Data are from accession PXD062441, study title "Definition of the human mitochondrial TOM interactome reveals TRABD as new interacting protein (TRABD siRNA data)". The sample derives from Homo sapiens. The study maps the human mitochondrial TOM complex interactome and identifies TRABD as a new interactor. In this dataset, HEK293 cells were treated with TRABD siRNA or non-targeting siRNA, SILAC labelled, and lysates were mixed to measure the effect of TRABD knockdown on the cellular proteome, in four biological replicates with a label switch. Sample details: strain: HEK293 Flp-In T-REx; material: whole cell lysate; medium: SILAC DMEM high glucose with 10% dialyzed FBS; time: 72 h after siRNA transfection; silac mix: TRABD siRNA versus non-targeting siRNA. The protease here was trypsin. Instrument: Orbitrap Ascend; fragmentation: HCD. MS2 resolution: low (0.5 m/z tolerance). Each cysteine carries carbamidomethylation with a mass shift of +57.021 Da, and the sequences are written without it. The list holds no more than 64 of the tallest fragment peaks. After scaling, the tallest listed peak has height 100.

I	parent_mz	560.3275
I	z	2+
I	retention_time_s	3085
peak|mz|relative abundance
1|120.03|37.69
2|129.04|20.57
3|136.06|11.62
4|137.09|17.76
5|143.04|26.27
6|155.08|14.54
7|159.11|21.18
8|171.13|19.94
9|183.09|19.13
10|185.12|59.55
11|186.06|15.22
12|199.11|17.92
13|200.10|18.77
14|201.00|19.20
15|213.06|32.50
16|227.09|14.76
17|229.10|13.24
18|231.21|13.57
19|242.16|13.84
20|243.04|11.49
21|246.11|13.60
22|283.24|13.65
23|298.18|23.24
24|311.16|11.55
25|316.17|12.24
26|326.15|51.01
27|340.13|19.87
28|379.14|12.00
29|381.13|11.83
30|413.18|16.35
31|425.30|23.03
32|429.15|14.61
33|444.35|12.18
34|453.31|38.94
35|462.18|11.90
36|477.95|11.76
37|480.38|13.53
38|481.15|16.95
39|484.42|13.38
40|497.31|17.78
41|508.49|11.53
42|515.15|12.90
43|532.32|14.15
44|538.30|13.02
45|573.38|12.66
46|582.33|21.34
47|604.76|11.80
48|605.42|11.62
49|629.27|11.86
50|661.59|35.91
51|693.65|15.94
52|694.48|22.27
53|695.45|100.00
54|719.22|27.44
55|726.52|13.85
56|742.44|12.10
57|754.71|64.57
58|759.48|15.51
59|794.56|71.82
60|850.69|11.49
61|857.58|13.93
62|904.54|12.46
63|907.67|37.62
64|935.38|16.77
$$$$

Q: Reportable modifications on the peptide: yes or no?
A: Yes. The peptide carries the following: a heavy SILAC label on K10.

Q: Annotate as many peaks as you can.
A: 695.45 is y6 | 794.56 is y7 | 185.12 is a2 | 326.15 is b3 | 453.31 is y4 | 907.67 is y8 | 213.06 is b2 | 298.18 is a3 | 425.30 is b4 | 582.33 is y5 | 340.13 is y3 | 137.09 is y1-H2O | 155.08 is y1 | 283.24 is y2 | 538.30 is b5

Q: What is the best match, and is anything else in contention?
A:
* DPLVIELGQK(+8) (prob. 0.99)

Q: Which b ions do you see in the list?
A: b2, b3, b4 and b5.

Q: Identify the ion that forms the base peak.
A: Ion: y6. m/z: 695.45. Corresponds to the last 6 residues (IELGQK), charge 1+.